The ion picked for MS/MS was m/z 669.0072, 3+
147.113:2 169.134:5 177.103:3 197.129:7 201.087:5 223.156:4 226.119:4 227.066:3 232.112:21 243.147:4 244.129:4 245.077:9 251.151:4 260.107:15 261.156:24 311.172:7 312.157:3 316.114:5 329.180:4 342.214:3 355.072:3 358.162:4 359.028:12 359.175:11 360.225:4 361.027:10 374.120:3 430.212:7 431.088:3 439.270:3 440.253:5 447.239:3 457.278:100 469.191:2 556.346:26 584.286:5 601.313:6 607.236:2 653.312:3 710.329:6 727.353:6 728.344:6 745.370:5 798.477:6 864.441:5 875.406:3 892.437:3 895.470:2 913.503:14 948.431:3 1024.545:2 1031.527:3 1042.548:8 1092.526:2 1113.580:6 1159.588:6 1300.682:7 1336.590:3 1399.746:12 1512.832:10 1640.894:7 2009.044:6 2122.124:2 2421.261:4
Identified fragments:
- y1, 147.113
- y2, 261.156
- y3, 360.225
- y4, 457.278
- y5, 556.346
- y7, 798.477
- y8, 913.503
- y9, 1042.548
- y10, 1113.580
- b2, 260.107
- b3, 359.175
- b4, 430.212
- b5, 601.313
- b7, 745.370
- b8, 892.437
- b10, 1092.526
- b12, 1336.590
- y2-H2O, 243.147
- y2-NH3, 244.129
- y3-H2O, 342.214
- y4-H2O, 439.270
- y4-NH3, 440.253
- b5-NH3, 584.286
- b7-H2O, 727.353
- b7-NH3, 728.344
- b8-NH3, 875.406
- a2, 232.112
- a8, 864.441
- int. VP-CO, 169.134
- int. VP, 197.129
- int. AE, 201.087
- int. ED-H2O, 227.066
- int. ED, 245.077
- int. PVN, 311.172
- int. AED, 316.114
- int. DEI, 358.162
- int. EDE, 374.120
Putative peptide: C(+57.02)VVAK(+43.01)SGFAEDEIVPVNK - 90%
Modified residues: carbamidomethylation on C1 and carbamylation on K5; Elemental formula: C87H141N23O29S; Theoretical neutral mass: 2003.9986 Da; Precursor mass error: +0.6 ppm; Bond coverage: 15 of 17; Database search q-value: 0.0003; From protein: Autonomous glycyl radical cofactor (grcA, A0A7H8UED2); Species: Enterobacter cloacae; Measured neutral mass: 2004.000 Da; Residues whose order the peaks leave open: C1-V2, S6-G7

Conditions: The sample under study is from Enterobacter cloacae. Sample conditions: strain: ATCC 23355; material: cell lysate; extract: streptavidin enrichment of click-labelled proteins. The protease used was trypsin. Instrument: Q Exactive Plus. These are deconvoluted peaks, so an ion of higher charge, the precursor included, can appear at its 1+ m/z.